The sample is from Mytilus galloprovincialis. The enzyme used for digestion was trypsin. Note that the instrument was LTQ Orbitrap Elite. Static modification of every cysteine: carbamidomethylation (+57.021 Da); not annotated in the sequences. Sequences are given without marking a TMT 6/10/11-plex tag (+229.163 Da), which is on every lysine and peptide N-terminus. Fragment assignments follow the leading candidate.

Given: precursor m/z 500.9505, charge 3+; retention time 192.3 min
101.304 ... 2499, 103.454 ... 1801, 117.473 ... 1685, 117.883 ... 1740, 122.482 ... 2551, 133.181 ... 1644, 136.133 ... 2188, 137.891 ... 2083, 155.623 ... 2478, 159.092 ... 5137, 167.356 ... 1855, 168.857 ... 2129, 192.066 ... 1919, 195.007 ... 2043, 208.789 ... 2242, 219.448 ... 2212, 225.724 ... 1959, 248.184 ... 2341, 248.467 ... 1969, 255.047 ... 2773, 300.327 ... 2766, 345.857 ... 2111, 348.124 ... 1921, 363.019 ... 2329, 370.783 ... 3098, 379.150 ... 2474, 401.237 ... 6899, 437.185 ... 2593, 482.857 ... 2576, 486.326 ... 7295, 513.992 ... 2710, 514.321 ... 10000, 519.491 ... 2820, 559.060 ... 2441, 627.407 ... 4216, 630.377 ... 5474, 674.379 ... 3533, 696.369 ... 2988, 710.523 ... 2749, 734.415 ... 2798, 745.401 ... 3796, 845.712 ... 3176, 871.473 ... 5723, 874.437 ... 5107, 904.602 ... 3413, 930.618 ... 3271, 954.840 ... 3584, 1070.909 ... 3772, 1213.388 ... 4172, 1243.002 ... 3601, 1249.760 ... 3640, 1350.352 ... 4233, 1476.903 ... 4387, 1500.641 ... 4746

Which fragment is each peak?
630.377 (y5); 745.401 (y6 +D); 874.437 (y7 +E); 401.237 (b2 +GN); 514.321 (b3 +I); 627.407 (b4 +L); 871.473 (b6 +ED); 486.326 (a3); 159.092 (W immonium)

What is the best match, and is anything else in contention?
  GNILEDWLVGR - 99%